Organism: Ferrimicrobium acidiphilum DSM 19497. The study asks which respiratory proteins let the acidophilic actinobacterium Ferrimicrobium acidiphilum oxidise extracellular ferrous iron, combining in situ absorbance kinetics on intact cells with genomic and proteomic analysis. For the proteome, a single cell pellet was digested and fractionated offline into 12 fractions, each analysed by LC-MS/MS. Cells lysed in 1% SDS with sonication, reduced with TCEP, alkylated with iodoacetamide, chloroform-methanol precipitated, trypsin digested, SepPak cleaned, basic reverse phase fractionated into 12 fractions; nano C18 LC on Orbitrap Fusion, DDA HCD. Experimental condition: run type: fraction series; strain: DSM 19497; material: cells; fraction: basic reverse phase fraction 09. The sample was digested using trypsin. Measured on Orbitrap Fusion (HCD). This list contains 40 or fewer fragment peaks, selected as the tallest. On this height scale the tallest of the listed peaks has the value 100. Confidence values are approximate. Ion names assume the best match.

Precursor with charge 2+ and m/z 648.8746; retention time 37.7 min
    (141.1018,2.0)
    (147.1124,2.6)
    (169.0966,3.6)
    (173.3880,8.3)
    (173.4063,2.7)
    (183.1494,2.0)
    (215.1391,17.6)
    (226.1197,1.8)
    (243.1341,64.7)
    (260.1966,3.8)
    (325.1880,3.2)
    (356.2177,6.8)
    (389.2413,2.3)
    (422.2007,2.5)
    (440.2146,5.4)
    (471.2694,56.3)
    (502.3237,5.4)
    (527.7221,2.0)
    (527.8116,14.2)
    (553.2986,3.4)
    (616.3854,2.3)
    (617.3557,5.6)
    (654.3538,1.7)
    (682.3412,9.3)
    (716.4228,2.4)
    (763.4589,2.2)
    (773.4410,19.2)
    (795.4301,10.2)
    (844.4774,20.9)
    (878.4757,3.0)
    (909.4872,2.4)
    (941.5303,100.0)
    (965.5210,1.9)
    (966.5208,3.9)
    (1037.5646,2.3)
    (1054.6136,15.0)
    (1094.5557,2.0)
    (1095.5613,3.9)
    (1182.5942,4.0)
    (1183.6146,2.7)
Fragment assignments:
- int PA-CO, 141.1018
- y1, 147.1124
- int PA, 169.0966
- a2, 215.1391
- int PAG, 226.1197
- b2, 243.1341
- y2, 260.1966
- int PAGV, 325.1880
- b3, 356.2177
- y3, 389.2413
- int PAGVD, 440.2146
- y9²⁺, 471.2694
- y4, 502.3237
- y10²⁺, 527.8116
- int PAGVDI, 553.2986
- y5, 617.3557
- y6, 716.4228
- y7, 773.4410
- b8, 795.4301
- y8, 844.4774
- y9, 941.5303
- y10, 1054.6136
Top candidate: LELPAGVDIEIK
Estimated probability: 99%
Chemical formula: C59H101N13O19
Precursor mass error: +0.8 ppm
Share of listed intensity explained: 86%
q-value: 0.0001
Residues whose order the peaks leave open: L1-E2